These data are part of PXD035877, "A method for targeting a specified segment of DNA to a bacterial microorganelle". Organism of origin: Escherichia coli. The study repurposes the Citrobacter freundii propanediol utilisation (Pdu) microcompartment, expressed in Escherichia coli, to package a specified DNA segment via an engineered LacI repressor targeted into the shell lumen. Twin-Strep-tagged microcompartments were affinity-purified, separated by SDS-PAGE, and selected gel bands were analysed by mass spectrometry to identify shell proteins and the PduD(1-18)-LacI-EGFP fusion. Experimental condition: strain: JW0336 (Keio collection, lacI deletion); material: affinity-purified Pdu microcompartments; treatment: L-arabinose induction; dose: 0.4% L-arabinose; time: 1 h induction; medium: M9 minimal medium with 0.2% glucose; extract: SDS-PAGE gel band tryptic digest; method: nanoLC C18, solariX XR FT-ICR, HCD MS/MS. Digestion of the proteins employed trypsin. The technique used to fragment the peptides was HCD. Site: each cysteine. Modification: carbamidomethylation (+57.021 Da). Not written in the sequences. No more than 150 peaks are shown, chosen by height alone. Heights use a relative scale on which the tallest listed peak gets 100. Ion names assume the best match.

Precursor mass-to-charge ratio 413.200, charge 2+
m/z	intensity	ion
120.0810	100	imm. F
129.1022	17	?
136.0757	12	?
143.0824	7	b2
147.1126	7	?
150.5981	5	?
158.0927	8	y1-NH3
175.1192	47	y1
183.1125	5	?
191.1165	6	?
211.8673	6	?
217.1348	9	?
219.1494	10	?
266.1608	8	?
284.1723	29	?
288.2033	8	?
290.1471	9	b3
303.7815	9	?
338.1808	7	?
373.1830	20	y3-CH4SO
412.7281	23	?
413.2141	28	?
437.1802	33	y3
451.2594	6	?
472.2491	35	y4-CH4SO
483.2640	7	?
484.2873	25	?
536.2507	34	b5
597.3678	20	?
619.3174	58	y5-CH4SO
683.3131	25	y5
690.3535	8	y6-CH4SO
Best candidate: AAFVM[Oxidation]DR 98%
Mods: oxidation on M5
Bonds covered: 5 of 6
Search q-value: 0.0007
Measured neutral mass: 824.385 Da
Order not shown by the fragments: none